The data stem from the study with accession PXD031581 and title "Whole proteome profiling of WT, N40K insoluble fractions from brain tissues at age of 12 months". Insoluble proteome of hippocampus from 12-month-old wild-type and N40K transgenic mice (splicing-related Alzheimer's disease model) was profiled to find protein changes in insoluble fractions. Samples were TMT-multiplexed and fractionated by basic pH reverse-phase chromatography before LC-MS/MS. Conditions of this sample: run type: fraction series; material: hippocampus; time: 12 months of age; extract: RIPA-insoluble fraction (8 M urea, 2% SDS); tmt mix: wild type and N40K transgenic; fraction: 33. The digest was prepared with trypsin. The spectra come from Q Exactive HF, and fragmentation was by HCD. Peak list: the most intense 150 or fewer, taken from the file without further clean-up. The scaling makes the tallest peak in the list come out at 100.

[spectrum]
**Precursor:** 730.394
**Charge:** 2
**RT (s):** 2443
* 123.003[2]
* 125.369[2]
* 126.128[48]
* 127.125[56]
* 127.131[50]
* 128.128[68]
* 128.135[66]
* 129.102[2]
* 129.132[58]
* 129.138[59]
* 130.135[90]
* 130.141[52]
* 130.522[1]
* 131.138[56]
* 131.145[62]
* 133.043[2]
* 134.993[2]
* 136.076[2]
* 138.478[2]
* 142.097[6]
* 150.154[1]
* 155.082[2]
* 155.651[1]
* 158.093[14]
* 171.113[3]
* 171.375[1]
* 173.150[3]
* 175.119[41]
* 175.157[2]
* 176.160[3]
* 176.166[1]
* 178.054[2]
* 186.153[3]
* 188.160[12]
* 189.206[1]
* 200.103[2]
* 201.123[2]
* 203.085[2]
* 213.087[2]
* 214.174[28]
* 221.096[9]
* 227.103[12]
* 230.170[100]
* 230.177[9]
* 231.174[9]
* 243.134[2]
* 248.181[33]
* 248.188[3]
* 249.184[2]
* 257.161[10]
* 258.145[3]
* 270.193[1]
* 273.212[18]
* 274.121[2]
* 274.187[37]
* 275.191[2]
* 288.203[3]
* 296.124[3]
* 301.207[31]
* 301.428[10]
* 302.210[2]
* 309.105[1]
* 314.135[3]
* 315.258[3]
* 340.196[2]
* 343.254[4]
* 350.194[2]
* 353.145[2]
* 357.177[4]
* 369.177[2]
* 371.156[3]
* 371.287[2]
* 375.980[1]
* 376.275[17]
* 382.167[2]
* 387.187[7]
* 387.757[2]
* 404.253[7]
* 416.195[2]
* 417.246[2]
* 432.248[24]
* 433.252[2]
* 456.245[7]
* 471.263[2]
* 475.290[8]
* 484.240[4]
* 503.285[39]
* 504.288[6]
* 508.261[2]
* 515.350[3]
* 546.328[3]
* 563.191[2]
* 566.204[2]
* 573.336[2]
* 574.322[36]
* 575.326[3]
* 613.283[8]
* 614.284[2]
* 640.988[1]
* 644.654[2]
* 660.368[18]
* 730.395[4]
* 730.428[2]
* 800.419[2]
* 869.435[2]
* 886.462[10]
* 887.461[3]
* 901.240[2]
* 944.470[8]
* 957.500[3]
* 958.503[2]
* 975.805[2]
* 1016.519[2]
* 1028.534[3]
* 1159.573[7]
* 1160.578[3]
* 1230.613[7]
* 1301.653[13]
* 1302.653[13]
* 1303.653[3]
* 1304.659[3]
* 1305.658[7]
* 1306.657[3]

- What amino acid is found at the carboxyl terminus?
  Arginine (R)

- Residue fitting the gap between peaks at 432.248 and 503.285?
  Peak-to-peak difference 71.037; matches alanine (A), residue mass 71.037.

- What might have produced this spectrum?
  (+229.16)-AMAAPESGLEVR
How sure: high, 99%

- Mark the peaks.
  [(126.128, "tag reporter"), (127.125, "tag reporter"), (127.131, "tag reporter"), (128.128, "tag reporter"), (128.135, "tag reporter"), (129.132, "tag reporter"), (129.138, "tag reporter"), (130.135, "tag reporter"), (130.141, "tag reporter"), (131.138, "tag reporter"), (131.145, "tag reporter"), (158.093, "y1-NH3"), (171.113, "int(GL)"), (175.119, "y1"), (203.085, "int(MA)"), (227.103, "int(PE)"), (230.170, "cleaved tag"), (231.174, "cleaved tag isotope"), (243.134, "int(LE)"), (257.161, "y2-NH3"), (258.145, "int(SGL)"), (273.212, "a1"), (274.121, "int(MAA)"), (274.187, "y2"), (275.191, "y2 isotope"), (296.124, "int(PES-H2O)"), (301.207, "b1"), (302.210, "b1 isotope"), (314.135, "int(PES)"), (369.177, "int(AAPE)"), (371.156, "int(PESG)"), (387.187, "int(ESGL)"), (404.253, "a2"), (432.248, "b2"), (433.252, "b2 isotope"), (475.290, "a3"), (484.240, "int(PESGL)"), (503.285, "b3"), (504.288, "b3 isotope"), (546.328, "a4"), (573.336, "y5"), (574.322, "b4"), (575.326, "b4 isotope"), (613.283, "int(PESGLE)"), (614.284, "int(PESGLE) isotope"), (660.368, "y6"), (730.395, "prec++"), (800.419, "b6"), (869.435, "b7-H2O"), (886.462, "y8"), (887.461, "y8 isotope"), (944.470, "b8"), (957.500, "y9"), (958.503, "y9 isotope"), (1028.534, "y10"), (1159.573, "y11"), (1160.578, "y11 isotope")]

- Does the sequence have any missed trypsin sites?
  Count: 0.

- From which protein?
  Segment polarity protein dishevelled homolog DVL-2 (Dvl2, Q60838), residues 429 to 440.